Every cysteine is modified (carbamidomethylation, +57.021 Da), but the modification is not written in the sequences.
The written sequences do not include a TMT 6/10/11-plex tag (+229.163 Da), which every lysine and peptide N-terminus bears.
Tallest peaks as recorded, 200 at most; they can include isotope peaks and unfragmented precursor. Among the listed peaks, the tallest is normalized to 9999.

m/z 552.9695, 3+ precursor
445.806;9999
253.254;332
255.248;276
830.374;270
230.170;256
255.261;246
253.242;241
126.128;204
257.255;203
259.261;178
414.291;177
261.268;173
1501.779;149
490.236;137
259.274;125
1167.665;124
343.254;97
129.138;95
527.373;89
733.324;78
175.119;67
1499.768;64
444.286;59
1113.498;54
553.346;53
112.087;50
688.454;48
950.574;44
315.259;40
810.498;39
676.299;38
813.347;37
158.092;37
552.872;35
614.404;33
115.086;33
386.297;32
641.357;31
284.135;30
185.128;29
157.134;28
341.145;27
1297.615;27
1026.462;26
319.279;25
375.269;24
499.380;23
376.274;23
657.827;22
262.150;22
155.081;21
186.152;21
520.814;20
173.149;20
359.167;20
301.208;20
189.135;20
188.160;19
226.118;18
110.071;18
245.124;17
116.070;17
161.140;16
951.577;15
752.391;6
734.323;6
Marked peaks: y1 +R 175.12 | y2 +S 262.15 | y4 +NN 490.24 | y6 +AD 676.30 | y7 +G 733.32 | y8 +P 830.37 | y13^2 657.83 | b1 +L 343.25 | b2 +A 414.29 | b3 +L 527.37 | b4 +S 614.40 | b10 1167.67 | b11^2 +N 641.36 | y1-17 158.09 | y2-17 245.12 | y3-17 359.17 | y8-17 813.35 | y10-17 1026.46 | y11-17 1113.50 | y13-17 1297.62 | b6-17 810.50 | a1 315.26 | a2 386.30 | a3 499.38 | R-17 immonium 112.09 | whole tag 230.17 | reporter 126.13 | reporter 129.14 | y7 M+1 734.32
Likeliest peptide: LALSGRPGADNNSR [about even]

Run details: The sample was obtained from Mytilus galloprovincialis. Experimental condition: material: oocytes; multiplexed conditions: seawater control, DMSO 1.5 M, ethylene glycol 1.5 M, each cryoprotectant with flash freezing or monitored slow freezing; fraction: 6. Proteins were proteolysed with trypsin. Instrument = LTQ Orbitrap Elite.